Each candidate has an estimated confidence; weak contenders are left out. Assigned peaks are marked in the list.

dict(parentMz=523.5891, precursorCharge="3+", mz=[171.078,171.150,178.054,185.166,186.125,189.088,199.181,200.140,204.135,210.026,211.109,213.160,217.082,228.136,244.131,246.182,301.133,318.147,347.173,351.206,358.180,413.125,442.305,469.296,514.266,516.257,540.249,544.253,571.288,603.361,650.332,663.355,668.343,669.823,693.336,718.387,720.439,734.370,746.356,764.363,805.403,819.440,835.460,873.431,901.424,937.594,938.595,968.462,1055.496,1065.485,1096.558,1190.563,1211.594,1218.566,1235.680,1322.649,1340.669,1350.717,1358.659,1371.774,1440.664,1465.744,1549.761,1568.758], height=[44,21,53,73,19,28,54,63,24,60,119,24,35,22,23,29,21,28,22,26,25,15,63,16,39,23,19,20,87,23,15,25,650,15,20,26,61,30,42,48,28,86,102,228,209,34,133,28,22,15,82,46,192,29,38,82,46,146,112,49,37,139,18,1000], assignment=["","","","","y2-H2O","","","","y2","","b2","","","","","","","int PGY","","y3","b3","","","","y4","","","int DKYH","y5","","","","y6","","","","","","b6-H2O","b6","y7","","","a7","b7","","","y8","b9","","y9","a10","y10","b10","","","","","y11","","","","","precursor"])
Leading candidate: IN(-17.03)FDKYHPGYFGK 0.70

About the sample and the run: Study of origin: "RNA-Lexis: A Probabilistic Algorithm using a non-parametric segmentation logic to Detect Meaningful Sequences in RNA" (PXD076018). The sample originates from Homo sapiens. The digest was prepared with trypsin. Note that the instrument was Orbitrap Exploris 480. Peaks come from MaxQuant's processed lists, in which most multiply charged fragments are given as 1+.